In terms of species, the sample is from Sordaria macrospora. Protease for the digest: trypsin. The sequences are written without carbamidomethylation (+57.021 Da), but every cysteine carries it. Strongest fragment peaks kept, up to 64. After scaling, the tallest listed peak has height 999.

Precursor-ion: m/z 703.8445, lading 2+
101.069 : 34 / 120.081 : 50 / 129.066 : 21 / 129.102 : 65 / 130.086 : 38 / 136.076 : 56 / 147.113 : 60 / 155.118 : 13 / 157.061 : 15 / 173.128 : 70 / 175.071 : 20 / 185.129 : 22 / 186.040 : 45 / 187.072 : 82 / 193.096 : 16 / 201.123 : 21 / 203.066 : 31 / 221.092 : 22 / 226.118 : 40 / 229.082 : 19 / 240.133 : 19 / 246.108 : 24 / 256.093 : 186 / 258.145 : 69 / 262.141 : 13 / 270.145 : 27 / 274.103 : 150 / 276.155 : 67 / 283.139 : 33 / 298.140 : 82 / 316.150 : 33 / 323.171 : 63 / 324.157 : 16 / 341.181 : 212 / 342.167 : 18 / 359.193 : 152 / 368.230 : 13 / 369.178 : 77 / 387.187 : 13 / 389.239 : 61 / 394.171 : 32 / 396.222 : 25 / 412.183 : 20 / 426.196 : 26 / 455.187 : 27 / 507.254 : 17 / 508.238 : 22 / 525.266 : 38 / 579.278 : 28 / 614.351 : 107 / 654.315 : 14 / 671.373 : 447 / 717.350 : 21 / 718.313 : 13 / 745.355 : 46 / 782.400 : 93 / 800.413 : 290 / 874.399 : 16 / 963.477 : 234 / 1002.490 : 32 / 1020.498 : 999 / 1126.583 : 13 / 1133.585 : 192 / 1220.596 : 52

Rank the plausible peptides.
- AN(+0.98)SIGYEGPQIEK - 0.98

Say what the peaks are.
imm. Q at 101.069, y(1)-H2O at 129.102, y(1)-NH3 at 130.086, imm. Y at 136.076, y(1) at 147.113, int. SI-CO at 173.128, int. N(+0.98)S-CO at 175.071, b(2) at 187.072, int. GY-CO at 193.096, int. SI at 201.123, int. N(+0.98)S at 203.066, int. GY at 221.092, int. PQ at 226.118, a(3) at 246.108, b(3)-H2O at 256.093, y(2)-H2O at 258.145, b(3) at 274.103, y(2) at 276.155, int. GPQ at 283.139, int. N(+0.98)SI-H2O at 298.140, int. N(+0.98)SI at 316.150, a(4) at 359.193, b(4)-H2O at 369.178, b(4) at 387.187, y(3) at 389.239, int. GPQI at 396.222, int. EGPQ at 412.183, b(5)-H2O at 426.196, y(5) at 614.351, y(6) at 671.373, y(7)-H2O at 782.400, y(7) at 800.413, y(8) at 963.477, y(9)-H2O at 1002.490, y(9) at 1020.498, y(10) at 1133.585

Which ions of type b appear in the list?
b2, b3 and b4.